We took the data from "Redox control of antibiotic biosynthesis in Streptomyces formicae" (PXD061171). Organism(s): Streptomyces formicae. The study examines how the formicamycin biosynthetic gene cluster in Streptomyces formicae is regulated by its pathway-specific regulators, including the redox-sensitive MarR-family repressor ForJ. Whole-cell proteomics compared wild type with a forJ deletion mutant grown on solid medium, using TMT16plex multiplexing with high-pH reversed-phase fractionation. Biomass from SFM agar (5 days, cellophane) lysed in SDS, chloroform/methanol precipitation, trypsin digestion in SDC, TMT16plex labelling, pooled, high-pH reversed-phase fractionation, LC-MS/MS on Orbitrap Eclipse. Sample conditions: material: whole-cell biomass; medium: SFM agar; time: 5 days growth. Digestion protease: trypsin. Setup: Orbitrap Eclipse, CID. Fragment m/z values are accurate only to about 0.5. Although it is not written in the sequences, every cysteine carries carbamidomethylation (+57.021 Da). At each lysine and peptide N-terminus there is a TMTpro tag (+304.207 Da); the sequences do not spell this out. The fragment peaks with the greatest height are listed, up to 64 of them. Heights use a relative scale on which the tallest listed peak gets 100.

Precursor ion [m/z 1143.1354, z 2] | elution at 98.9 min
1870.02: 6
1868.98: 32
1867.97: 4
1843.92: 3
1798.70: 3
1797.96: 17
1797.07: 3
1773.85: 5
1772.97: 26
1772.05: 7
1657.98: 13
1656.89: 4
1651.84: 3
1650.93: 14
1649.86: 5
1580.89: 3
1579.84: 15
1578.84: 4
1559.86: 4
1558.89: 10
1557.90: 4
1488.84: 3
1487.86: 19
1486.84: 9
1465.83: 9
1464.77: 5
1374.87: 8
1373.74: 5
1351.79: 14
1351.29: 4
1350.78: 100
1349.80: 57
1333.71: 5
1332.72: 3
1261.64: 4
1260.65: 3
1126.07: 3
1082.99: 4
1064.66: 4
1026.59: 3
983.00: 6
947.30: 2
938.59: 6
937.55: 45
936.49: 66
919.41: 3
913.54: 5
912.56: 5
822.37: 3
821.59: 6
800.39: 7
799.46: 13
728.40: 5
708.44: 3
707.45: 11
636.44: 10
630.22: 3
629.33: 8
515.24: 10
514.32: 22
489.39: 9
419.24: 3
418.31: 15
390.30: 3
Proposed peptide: IAFANDPLNLIAVDAGPNR
Match probability: 0.99
Modified residues: only the fixed ones; Calculated mass: 2284.2500 Da; Error: +2.7 ppm; Cleavages seen: 12 of 18; Protein match: GmrSD restriction endonucleases C-terminal domain-containing protein (KY5_3305c, A0A291QA12); Protein positions: 152-170; Neutral mass: 2284.256 Da
Peak identities: 514.32 [y5] | 629.33 [y6] | 728.40 [y7] | 799.46 [y8] | 912.56 [y9] | 1349.80 [y13] | 1464.77 [y14] | 1578.84 [y15] | 1649.86 [y16] | 1797.07 [y17] | 1867.97 [y18] | 418.31 [b1] | 489.39 [b2] | 636.44 [b3] | 707.45 [b4] | 821.59 [b5] | 936.49 [b6] | 1260.65 [b9] | 1373.74 [b10] | 1486.84 [b11] | 1557.90 [b12] | 1656.89 [b13] | 1772.05 [b14] | 1332.72 [y13-17] | 919.41 [b6-17] | 390.30 [a1] | 419.24 [b1 13C] | 515.24 [y5 13C] | 630.22 [y6 13C] | 708.44 [b4 13C] | 800.39 [y8 13C] | 937.55 [b6 13C]